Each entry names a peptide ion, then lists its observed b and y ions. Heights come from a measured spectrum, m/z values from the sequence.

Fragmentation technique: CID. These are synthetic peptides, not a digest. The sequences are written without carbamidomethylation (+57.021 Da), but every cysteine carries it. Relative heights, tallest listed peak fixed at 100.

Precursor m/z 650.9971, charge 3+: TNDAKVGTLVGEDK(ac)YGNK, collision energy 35
```text
216.0979 : 7 b2
261.1557 : 8 y2
315.1663 : 1 b6 2+
318.1772 : 19 y3
326.1767 : 1 y5 2+
331.1248 : 6 b3
343.6770 : 2 b7 2+
383.6901 : 4 y6 2+
394.2009 : 1 b8 2+
402.1619 : 8 b4
448.2114 : 4 y7 2+
450.7429 : 17 b9 2+
476.7222 : 42 y8 2+
481.2405 : 31 y4
500.2771 : 41 b10 2+
526.2563 : 34 y9 2+
528.7878 : 11 b11 2+
530.2569 : 11 b5
582.7984 : 7 y10 2+
593.3091 : 22 b12 2+
629.3253 : 17 b6
633.3223 : 31 y11 2+
661.8329 : 2 y12 2+
686.3468 : 6 b7
711.3672 : 5 y13 2+
735.8754 : 23 b14 2+
766.3730 : 33 y6
775.4147 : 8 y14 2+
787.3945 : 10 b8
810.9332 : 13 y15 2+
817.4070 : 29 b15 2+
845.9178 : 11 b16 2+
868.4467 : 73 y16 2+
895.4156 : 31 y7
900.4785 : 43 b9
902.9392 : 22 b17 2+
925.4681 : 5 y17 2+
952.4371 : 100 y8
999.5469 : 25 b10
1051.5055 : 15 y9
1056.5684 : 5 b11
1164.5895 : 2 y10
1185.6110 : 1 b12
1300.6379 : 2 b13
```

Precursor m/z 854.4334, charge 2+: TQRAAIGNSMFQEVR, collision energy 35
```text
274.1874 : 40 y2
386.2146 : 16 b3
403.2299 : 4 y3
406.7223 : 3 b8 2+
450.2383 : 3 b9 2+
457.2518 : 6 b4
515.7585 : 3 b10 2+
528.2889 : 12 b5
531.2885 : 8 y4
589.2928 : 1 b11 2+
590.7926 : 3 y10 2+
626.3112 : 4 y11 2+
641.3729 : 27 b6
653.3221 : 5 b12 2+
661.8297 : 3 y12 2+
678.3569 : 12 y5
698.3944 : 8 b7
717.8433 : 9 b13 2+
739.8802 : 22 y13 2+
767.3776 : 5 b14 2+
803.9095 : 14 y14 2+
809.3975 : 31 y6
812.4373 : 29 b8
896.4294 : 22 y7
899.4694 : 6 b9
1010.4724 : 16 y8
1030.5099 : 23 b10
1067.4939 : 88 y9
1177.5782 : 18 b11
1180.5779 : 32 y10
1251.6150 : 34 y11
1305.6368 : 22 b12
1322.6521 : 55 y12
1434.6794 : 100 b13
1533.7478 : 26 b14
```

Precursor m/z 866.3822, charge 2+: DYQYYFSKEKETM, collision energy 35
```text
251.1060 : 12 y2
279.0975 : 8 b2
380.1486 : 4 y3
407.1561 : 41 b3
508.2436 : 19 y4
570.2195 : 35 b4
581.7761 : 4 y9 2+
637.2861 : 16 y5
663.3077 : 6 y10 2+
676.8115 : 5 b10 2+
727.3370 : 29 y11 2+
733.2828 : 41 b5
741.3328 : 100 b11 2+
765.3811 : 22 y6
791.8566 : 69 b12 2+
808.8687 : 75 y12 2+
852.4131 : 51 y7
880.3512 : 17 b6
967.3832 : 13 b7
999.4816 : 65 y8
1095.4781 : 2 b8
1162.5449 : 66 y9
1224.5208 : 30 b9
1325.6083 : 49 y10
1352.6157 : 34 b10
1453.6667 : 5 y11
1481.6583 : 11 b11
```

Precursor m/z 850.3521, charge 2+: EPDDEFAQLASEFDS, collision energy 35
```text
342.1296 : 2 b3
368.1452 : 13 y3
457.1565 : 2 b4
497.1878 : 9 y4
584.2198 : 57 y5
586.1991 : 13 b5
655.2570 : 31 y6
733.2675 : 28 b6
768.3410 : 46 y7
804.3046 : 37 b7
896.3996 : 20 y8
932.3632 : 46 b8
967.4367 : 26 y9
1045.4473 : 39 b9
1114.5051 : 17 y10
1116.4844 : 100 b10
1203.5165 : 19 b11
1332.5590 : 31 b12
1479.6274 : 6 b13
```

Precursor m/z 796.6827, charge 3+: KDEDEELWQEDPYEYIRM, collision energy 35
```text
244.6030 : 3 b4 2+
306.1594 : 26 y2
309.1243 : 3 b5 2+
356.1783 : 6 y5 2+
373.1718 : 11 b3
419.2435 : 16 y3
430.1876 : 3 b7 2+
486.2364 : 56 y7 2+
488.1987 : 5 b4
523.2273 : 13 b8 2+
543.7499 : 13 y8 2+
582.3068 : 48 y4
587.2566 : 23 b9 2+
608.2712 : 27 y9 2+
617.2413 : 21 b5
651.7779 : 27 b10 2+
672.3005 : 39 y10 2+
709.2913 : 71 b11 2+
711.3494 : 42 y5
746.2839 : 26 b6
765.3401 : 100 y11 2+
821.8821 : 18 y12 2+
839.3494 : 24 b13 2+
859.3680 : 58 b7
874.4128 : 27 y6
886.4034 : 15 y13 2+
903.8707 : 40 b14 2+
950.9247 : 6 y14 2+
971.4655 : 76 y7
985.4023 : 24 b15 2+
1008.4382 : 16 y15 2+
1041.9443 : 97 b16 2+
1045.4473 : 58 b8
1072.9595 : 13 y16 2+
1086.4924 : 37 y8
1119.9949 : 21 b17 2+
1130.4730 : 18 y17 2+
1173.5059 : 15 b9
1215.5350 : 23 y9
1302.5485 : 10 b10
1343.5936 : 8 y10
1417.5754 : 23 b11
```

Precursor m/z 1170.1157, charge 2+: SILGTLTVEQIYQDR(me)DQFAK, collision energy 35
```text
365.2183 : 8 y3
472.2766 : 1 b5
493.2769 : 20 y4
585.3607 : 4 b6
608.3038 : 11 y5
686.4083 : 5 b7
713.3597 : 3 y11 2+
778.4206 : 100 y6
785.4767 : 4 b8
827.4152 : 5 y13 2+
866.4674 : 3 b15 2+
877.9390 : 13 y14 2+
893.4476 : 40 y7
914.5193 : 5 b9
923.9809 : 4 b16 2+
934.4811 : 21 y15 2+
985.0049 : 13 y16 2+
988.0102 : 10 b17 2+
1013.5156 : 67 y17 2+
1021.5061 : 42 y8
1042.5779 : 7 b10
1061.5444 : 16 b18 2+
1070.0576 : 65 y18 2+
1097.0630 : 9 b19 2+
1126.5997 : 17 y19 2+
1155.6620 : 25 b11
1184.5695 : 66 y9
1297.6536 : 40 y10
1318.7253 : 4 b12
1425.7122 : 38 y11
1446.7838 : 2 b13
1554.7546 : 87 y12
1561.8108 : 11 b14
1653.8231 : 36 y13
1731.9276 : 8 b15
1754.8708 : 29 y14
1846.9545 : 42 b16
1867.9548 : 6 y15
1975.0131 : 11 b17
```

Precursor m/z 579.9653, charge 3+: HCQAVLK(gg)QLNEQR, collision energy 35
```text
175.1190 : 10 y1
213.5813 : 5 b3 2+
216.6137 : 5 y3 2+
249.0999 : 5 b4 2+
298.0968 : 19 b2
298.6341 : 6 b5 2+
303.1775 : 37 y2
330.1772 : 2 y5 2+
355.1761 : 9 b6 2+
394.2065 : 7 y6 2+
426.1554 : 6 b3
432.2201 : 28 y3
476.2451 : 17 b7 2+
497.1925 : 35 b4
515.2755 : 53 y7 2+
540.2744 : 20 b8 2+
546.2631 : 89 y4
571.8174 : 94 y8 2+
596.2609 : 80 b5
596.8164 : 34 b9 2+
621.3517 : 8 y9 2+
653.8379 : 10 b10 2+
656.8702 : 12 y10 2+
659.3471 : 69 y5
709.3450 : 100 b6
718.3592 : 19 b11 2+
720.8995 : 5 y11 2+
782.3884 : 13 b12 2+
787.4057 : 80 y6
800.9149 : 24 y12 2+
951.4829 : 10 b7
1029.5436 : 8 y7
1142.6277 : 6 y8
```

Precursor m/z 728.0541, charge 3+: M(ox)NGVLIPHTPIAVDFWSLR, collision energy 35
```text
262.0856 : 7 b2
319.1071 : 6 b3
375.2350 : 4 y3
418.1755 : 14 b4
439.7313 : 1 b8 2+
490.2551 : 8 b9 2+
497.2613 : 2 y8 2+
531.2595 : 5 b5
561.3143 : 5 y4
595.3235 : 3 b11 2+
602.3297 : 15 y10 2+
630.8421 : 7 b12 2+
644.3436 : 11 b6
652.8535 : 8 y11 2+
680.3763 : 11 b13 2+
708.3828 : 12 y5
721.3830 : 2 y12 2+
769.9094 : 78 y13 2+
811.4240 : 3 b15 2+
823.4097 : 10 y6
826.4514 : 42 y14 2+
878.4553 : 3 b8
882.9934 : 100 y15 2+
904.4636 : 2 b16 2+
922.4781 : 7 y7
932.5276 : 18 y16 2+
961.0383 : 42 y17 2+
979.5030 : 7 b9
993.5153 : 8 y8
1018.0598 : 2 y18 2+
1106.5994 : 2 y9
1203.6521 : 19 y10
1304.6997 : 2 y11
```

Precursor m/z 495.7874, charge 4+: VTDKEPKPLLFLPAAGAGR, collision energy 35
```text
216.1217 : 2 y5 2+
232.1404 : 1 y2
300.1666 : 66 y7 2+
303.1775 : 2 y3
356.7086 : 2 y8 2+
360.1990 : 24 y4
423.5798 : 2 b11 3+
431.2361 : 14 y5
461.2745 : 22 b12 3+
469.9539 : 1 y14 3+
486.7849 : 2 y10 2+
502.2732 : 5 y6
517.3044 : 19 b14 3+
540.9835 : 45 b15 3+
559.9907 : 5 b16 3+
561.3319 : 2 b10 2+
573.2878 : 2 b5
583.6697 : 3 b17 3+
599.3260 : 18 y7
634.8661 : 33 b11 2+
691.4081 : 100 b12 2+
775.4531 : 23 b14 2+
839.4824 : 2 b16 2+
```

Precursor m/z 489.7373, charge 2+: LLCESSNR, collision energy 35
```text
227.1754 : 21 b2
289.1619 : 2 y2
376.1939 : 71 y3
387.2061 : 17 b3
433.1953 : 10 y7 2+
463.2259 : 19 y4
516.2487 : 6 b4
592.2686 : 29 y5
603.2807 : 3 b5
752.2992 : 100 y6
865.3832 : 3 y7
```

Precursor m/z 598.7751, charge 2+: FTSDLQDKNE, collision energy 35
```text
249.1234 : 33 b2
262.1034 : 17 y2
390.1983 : 28 y3
451.1823 : 28 b4
474.7171 : 11 y8 2+
505.2253 : 50 y4
525.2409 : 100 y9 2+
564.2664 : 39 b5
633.2839 : 44 y5
692.3250 : 28 b6
746.3679 : 28 y6
807.3519 : 28 b7
861.3948 : 17 y7
935.4469 : 56 b8
948.4269 : 94 y8
1049.4746 : 44 y9
```

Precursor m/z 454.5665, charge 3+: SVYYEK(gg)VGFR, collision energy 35
```text
187.1077 : 12 b2
322.1874 : 2 y2
350.1711 : 2 b3
360.7112 : 5 y5 2+
379.2088 : 17 y3
425.2325 : 3 y6 2+
442.7111 : 9 b6 2+
478.2773 : 11 y4
492.2453 : 4 b7 2+
506.7642 : 10 y7 2+
513.2344 : 1 b4
520.7560 : 2 b8 2+
588.2958 : 100 y8 2+
594.2902 : 1 b9 2+
637.8300 : 2 y9 2+
642.2770 : 5 b5
849.4577 : 1 y6
```

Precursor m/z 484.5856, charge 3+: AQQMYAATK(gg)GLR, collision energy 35
```text
175.1190 : 4 y1
200.1030 : 20 b2
288.2030 : 2 y2
294.1848 : 4 y4 2+
328.1616 : 5 b3
344.7086 : 10 y5 2+
345.2245 : 24 y3
380.2272 : 13 y6 2+
415.7458 : 9 y7 2+
459.2020 : 6 b4
497.2774 : 9 y8 2+
554.2662 : 6 b9 2+
562.7977 : 14 y9 2+
582.7770 : 1 b10 2+
587.3624 : 9 y4
622.2654 : 4 b5
626.8270 : 100 y10 2+
688.4100 : 9 y5
690.8563 : 2 y11 2+
693.3025 : 5 b6
759.4471 : 4 y6
764.3396 : 3 b7
830.4843 : 3 y7
993.5476 : 2 y8
```

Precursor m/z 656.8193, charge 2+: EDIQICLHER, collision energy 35
```text
245.0768 : 10 b2
304.1616 : 15 y2
358.1609 : 5 b3
414.2133 : 3 y6 2+
441.2205 : 34 y3
478.2426 : 14 y7 2+
486.2195 : 17 b4
534.7845 : 81 y8 2+
554.3045 : 26 y4
592.2980 : 12 y9 2+
599.3035 : 15 b5
714.3351 : 100 y5
759.3342 : 5 b6
827.4193 : 72 y6
872.4182 : 4 b7
955.4778 : 31 y7
1009.4772 : 11 b8
1068.5619 : 2 y8
1138.5198 : 9 b9
```